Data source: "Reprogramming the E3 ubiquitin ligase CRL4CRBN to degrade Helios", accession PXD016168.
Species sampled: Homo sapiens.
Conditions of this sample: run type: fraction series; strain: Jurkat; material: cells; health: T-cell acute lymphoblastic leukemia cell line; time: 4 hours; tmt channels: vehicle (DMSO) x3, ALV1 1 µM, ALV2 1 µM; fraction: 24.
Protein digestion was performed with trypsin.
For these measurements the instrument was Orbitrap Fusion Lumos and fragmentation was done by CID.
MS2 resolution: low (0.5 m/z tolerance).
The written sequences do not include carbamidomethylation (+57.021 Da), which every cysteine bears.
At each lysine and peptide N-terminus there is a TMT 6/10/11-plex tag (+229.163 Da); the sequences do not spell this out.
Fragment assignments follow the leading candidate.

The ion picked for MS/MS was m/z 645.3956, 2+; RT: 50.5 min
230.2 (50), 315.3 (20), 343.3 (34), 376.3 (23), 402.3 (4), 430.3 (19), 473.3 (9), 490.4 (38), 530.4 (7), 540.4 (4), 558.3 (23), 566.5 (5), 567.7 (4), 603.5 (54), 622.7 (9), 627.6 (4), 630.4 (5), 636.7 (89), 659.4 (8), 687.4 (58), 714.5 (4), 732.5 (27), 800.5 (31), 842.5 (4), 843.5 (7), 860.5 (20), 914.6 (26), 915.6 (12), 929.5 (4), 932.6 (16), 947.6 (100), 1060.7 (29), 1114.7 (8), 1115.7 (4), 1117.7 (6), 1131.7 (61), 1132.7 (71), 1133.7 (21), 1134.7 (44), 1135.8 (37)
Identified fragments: 376.3 [y1], 490.4 [y2], 603.5 [y3], 732.5 [y4], 860.5 [y5], 947.6 [y6], 343.3 [b1], 430.3 [b2], 558.3 [b3], 687.4 [b4], 800.5 [b5], 914.6 [b6], 473.3 [y2-NH3], 714.5 [y4-H2O], 842.5 [y5-H2O], 843.5 [y5-NH3], 929.5 [y6-H2O], 540.4 [b3-H2O], 315.3 [a1], 402.3 [a2], 530.4 [a3], 659.4 [a4], 636.7 [parent-H2O++], 915.6 [b6 iso1]
Top candidate: LSQEINK
Estimated confidence: confident
Modified residues: only the fixed ones
Molecular formula: C51[13C]8H102N12[15N]2O17
Precursor mass error: +0.8 ppm
Intensity explained: 63%
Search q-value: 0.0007
Organism: Homo sapiens
Precursor neutral mass: 1288.777 Da